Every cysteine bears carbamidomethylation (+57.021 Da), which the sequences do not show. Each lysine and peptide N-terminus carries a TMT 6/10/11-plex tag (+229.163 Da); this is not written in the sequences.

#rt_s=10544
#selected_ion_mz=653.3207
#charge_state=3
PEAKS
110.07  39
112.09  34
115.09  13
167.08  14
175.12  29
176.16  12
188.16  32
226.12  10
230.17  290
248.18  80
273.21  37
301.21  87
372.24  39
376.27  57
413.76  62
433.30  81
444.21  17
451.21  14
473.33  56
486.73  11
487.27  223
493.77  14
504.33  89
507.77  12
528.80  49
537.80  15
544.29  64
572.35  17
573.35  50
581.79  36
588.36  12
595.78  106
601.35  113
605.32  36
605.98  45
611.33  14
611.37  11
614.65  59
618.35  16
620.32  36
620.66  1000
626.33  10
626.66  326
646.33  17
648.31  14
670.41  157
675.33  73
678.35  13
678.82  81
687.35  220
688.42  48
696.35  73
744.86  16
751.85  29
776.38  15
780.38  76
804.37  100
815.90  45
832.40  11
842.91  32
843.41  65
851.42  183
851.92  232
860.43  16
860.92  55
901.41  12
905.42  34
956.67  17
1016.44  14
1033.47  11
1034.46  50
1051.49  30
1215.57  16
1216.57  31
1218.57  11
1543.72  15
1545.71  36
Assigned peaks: 376.27: y1+ +K; 433.30: y2+ +G; 504.33: y3+ +A; 301.21: b1+ +A; 372.24: b2+ +A; 487.27: b3+ +D; 544.29: b4+ +G; 675.33: b5+ +M; 804.37: b6+ +E; 905.42: b7+ +T; 1034.46: b8+ +E; 595.78: b9++ +R; 573.35: y4-H3PO4+; 670.41: y5-H3PO4+; 413.76: y6-H3PO4++; 528.80: y8-H3PO4++; 687.35: y11-H3PO4++; 744.86: y12-H3PO4++; 780.38: y13-H3PO4++; 1016.44: b8-H2O+; 678.82: b11-H3PO4++; 273.21: a1+; 776.38: a6+; 620.66: prec-H3PO4+++; 112.09: imm. R-NH3; 230.17: tag ion
Potential peptides:
* AADGMETERPS[+79.9663]AGK - very high
PTMs: phosphorylation on S11 | Formula: C72[13C]8H135N20[15N]2O30PS | Calculated mass: 1956.9382 Da | Share of listed intensity explained: 60% | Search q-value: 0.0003 | Source protein: Protein kinase domain-containing protein (CHLRE_03g164250v5, A0A2K3DWM0) | Location: 2068-2081 | Species: Chlamydomonas reinhardtii | Order taken from the database: P10-S11

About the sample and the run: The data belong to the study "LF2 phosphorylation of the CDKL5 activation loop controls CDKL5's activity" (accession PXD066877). The sample analysed here came from Chlamydomonas reinhardtii. Recorded for this sample: method: TMT 6-plex, Q Exactive Plus. The peptides result from digestion with trypsin. Tandem mass spectra were obtained by HCD.